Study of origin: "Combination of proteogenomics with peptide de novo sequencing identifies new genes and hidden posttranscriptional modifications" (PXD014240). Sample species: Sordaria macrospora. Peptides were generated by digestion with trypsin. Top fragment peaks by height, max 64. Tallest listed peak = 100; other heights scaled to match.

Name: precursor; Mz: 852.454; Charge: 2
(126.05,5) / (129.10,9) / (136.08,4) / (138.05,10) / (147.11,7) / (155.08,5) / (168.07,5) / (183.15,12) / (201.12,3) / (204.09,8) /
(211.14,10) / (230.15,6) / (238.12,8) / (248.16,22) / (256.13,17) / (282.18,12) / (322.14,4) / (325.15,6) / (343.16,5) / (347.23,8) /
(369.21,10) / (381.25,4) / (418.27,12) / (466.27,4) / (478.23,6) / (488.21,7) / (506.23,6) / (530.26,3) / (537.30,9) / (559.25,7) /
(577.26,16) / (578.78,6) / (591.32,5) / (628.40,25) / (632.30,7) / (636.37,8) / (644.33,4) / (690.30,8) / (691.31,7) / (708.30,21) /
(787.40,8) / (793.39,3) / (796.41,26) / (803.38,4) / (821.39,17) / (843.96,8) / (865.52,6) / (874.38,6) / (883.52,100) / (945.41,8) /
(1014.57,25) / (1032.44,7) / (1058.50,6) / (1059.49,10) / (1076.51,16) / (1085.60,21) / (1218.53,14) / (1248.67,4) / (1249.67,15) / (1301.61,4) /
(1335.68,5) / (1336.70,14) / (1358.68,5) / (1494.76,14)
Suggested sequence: IPGTSYAMPGTPIAVTK 99%
PTMs: none
Calculated mass: 1702.8964 Da
Intensity explained: 62%
Backbone bonds with an ion: 11 of 16
Species: Sordaria macrospora
Peaks accounted for: 129.10 -> y1-H2O; 136.08 -> immonium Y; 147.11 -> y1; 155.08 -> PG internal; 183.15 -> a2; 201.12 -> VT internal; 211.14 -> b2; 230.15 -> y2-H2O; 238.12 -> PGT-H2O internal; 248.16 -> y2; 256.13 -> PGT internal; 282.18 -> PIA internal; 322.14 -> SYA internal; 343.16 -> PGTS internal; 347.23 -> y3; 369.21 -> b4; 381.25 -> PIAV internal; 418.27 -> y4; 466.27 -> PGTPI internal; 537.30 -> PGTPIA internal; 577.26 -> PGTSYA internal; 628.40 -> y6; 787.40 -> y16-NH3++; 793.39 -> a8; 803.38 -> b8-H2O; 821.39 -> b8; 865.52 -> y9-H2O; 883.52 -> y9; 1014.57 -> y10; 1058.50 -> b11-H2O; 1076.51 -> b11; 1085.60 -> y11; 1248.67 -> y12; 1335.68 -> y13